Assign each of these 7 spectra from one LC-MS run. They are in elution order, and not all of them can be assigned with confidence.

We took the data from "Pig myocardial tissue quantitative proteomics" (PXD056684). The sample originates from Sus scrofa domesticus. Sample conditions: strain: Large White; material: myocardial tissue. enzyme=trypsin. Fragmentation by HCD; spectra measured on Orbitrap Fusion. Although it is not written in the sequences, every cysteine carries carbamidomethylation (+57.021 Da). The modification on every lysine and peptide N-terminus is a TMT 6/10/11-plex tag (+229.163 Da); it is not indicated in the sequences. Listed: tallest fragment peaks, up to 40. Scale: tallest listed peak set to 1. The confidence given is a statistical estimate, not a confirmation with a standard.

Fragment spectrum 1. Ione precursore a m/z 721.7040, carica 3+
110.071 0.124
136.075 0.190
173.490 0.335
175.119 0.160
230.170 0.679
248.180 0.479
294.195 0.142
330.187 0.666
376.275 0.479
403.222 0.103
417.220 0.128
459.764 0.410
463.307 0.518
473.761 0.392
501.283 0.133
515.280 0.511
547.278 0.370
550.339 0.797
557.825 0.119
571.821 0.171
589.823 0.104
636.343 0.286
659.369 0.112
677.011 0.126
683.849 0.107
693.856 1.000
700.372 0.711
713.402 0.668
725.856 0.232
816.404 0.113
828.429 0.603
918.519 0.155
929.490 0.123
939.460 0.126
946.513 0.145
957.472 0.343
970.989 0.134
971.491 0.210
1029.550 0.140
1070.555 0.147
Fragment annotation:
376.275  y1 +K
463.307  y2 +S
550.339  y3 +S
713.402  y4 +Y
828.429  y5 +D
957.472  y6 +E
1070.555  y7 +L
659.369  b4
330.187  b4++
417.220  b6++ +SS
946.513  b7 +L
473.761  b7++
547.278  b8++ +M[Oxidation]
725.856  b11++ +LED
939.460  y6-H2O
816.404  b6-NH3
929.490  b7-NH3
1029.550  b8-CH4SO
918.519  a7
700.372  parent-CH4SO+++
136.075  imm(Y)
230.170  whole tag
Matches:
- GRTDSSLM[Oxidation]LEDYSSK | 0.99
Order taken from the database: G1-D4

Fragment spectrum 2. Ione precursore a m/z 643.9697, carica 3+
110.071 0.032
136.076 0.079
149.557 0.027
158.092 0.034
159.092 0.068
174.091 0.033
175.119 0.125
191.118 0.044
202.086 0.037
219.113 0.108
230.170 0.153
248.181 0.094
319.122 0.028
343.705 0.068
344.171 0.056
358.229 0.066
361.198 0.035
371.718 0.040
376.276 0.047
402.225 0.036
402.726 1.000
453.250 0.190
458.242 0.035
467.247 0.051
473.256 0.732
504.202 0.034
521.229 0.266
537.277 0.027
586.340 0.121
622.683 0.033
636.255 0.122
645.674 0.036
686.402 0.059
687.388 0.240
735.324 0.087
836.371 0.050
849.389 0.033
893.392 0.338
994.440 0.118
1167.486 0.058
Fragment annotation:
175.119  y1 +R
521.229  y9++
473.256  b2 +DQ
158.092  y1-NH3
230.170  whole tag
Matches:
- DQVTDTCRASSAM[Oxidation]SR | 0.30

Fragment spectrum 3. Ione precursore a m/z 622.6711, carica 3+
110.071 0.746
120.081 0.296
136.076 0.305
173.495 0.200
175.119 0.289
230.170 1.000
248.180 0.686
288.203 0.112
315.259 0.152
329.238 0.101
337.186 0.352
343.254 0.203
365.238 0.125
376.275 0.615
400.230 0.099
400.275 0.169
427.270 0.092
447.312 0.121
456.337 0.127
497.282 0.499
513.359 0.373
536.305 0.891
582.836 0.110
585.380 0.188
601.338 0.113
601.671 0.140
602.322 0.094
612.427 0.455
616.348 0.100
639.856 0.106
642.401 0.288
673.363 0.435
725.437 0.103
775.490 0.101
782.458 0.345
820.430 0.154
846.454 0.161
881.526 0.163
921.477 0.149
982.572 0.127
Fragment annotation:
376.275  y1 +K
536.305  y2 +C
673.363  y3 +H
337.186  y3++
820.430  y4 +F
921.477  y5 +T
343.254  b1 +I
456.337  b2 +L
585.380  b3 +E
642.401  b4 +G
846.454  b6 +M[Oxidation]G
725.437  b5-CH4SO
782.458  b6-CH4SO
881.526  b7-CH4SO
982.572  b8-CH4SO
315.259  a1
601.338  parent-CH4SO+++
110.071  imm(H)
120.081  imm(F)
230.170  whole tag
601.671  parent-CH4SO+++ iso1
Matches:
- ILEGM[Oxidation]GVTFHCK | 0.99
Order taken from the database: M5-G6

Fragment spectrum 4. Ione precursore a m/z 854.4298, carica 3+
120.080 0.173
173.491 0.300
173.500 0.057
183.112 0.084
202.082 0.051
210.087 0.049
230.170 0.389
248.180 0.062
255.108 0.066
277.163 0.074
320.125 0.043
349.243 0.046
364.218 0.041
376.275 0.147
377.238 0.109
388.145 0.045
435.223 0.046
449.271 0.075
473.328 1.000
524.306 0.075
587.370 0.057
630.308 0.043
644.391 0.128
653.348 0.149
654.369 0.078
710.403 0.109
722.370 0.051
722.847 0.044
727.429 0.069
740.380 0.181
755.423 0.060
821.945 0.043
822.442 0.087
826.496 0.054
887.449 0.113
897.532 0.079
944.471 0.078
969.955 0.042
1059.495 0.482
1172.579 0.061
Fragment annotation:
376.275  y1 +K
473.328  y2 +P
587.370  y3 +N
722.370  y9++
630.308  b4-H2O
230.170  whole tag
Matches:
- AMTDCGRPHREM[Oxidation]RMNPK | 0.45
- AMTDCGRPHREMRM[Oxidation]NPK | 0.25

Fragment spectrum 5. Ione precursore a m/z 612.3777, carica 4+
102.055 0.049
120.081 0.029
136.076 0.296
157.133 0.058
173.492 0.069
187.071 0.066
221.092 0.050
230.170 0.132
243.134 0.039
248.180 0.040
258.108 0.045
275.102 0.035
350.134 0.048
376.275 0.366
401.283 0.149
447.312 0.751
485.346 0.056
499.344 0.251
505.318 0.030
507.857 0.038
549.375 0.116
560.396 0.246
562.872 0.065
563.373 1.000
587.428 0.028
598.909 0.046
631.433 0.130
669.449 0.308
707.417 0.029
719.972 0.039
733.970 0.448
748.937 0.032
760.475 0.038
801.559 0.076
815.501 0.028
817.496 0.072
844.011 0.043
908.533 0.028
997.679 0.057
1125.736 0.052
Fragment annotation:
376.275  y1 +K
447.312  y2 +A
560.396  y3 +I
631.433  y4 +A
760.475  y5 +E
817.496  y6 +G
587.428  b1 +K
801.559  b3 +LT
401.283  b3++
997.679  b5 +PV
499.344  b5++
1125.736  b6 +Q
563.373  b6++
669.449  b8++ +VL
733.970  b9++ +E
815.501  b10++ +Y
844.011  b11++ +G
908.533  b12++ +E
187.071  internal GE
221.092  internal YG
243.134  internal LE
258.108  internal GEA
350.134  internal EYG
102.055  imm(E)
136.076  imm(Y)
230.170  whole tag
Matches:
- KLTPVQVLEYGEAIAK | 0.99
Order taken from the database: L2-T3, P4-V5, V7-L8

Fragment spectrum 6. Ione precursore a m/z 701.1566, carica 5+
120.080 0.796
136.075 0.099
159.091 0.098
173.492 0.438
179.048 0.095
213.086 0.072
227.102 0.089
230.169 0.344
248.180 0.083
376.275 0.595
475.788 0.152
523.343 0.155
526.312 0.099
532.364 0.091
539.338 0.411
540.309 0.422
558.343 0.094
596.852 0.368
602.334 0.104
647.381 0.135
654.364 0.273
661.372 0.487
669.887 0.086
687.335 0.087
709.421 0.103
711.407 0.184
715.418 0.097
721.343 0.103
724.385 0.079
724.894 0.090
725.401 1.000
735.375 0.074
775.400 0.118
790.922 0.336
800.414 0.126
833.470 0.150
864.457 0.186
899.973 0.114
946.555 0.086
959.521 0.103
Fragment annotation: nothing assigned
Matches: unidentified

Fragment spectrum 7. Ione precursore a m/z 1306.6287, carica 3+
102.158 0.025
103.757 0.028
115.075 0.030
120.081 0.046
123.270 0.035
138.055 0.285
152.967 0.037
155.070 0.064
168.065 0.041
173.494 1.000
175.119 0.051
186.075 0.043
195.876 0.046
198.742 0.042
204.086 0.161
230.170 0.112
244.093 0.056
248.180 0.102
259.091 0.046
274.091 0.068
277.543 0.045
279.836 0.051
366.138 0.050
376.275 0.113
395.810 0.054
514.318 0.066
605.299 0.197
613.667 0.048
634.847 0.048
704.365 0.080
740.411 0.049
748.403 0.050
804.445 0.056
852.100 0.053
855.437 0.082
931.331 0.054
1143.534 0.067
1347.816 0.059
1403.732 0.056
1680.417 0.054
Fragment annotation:
175.119  y1 +R
605.299  y7
704.365  y8 +V
1403.732  y15
514.318  b3 +LGN
740.411  b5 +PE
855.437  b6 +D
1143.534  b9 +CAG
120.081  imm(F)
230.170  whole tag
Matches:
- LGNPEDCAGIVSFLCSEDASYITGETVVVGGGTASR | 0.60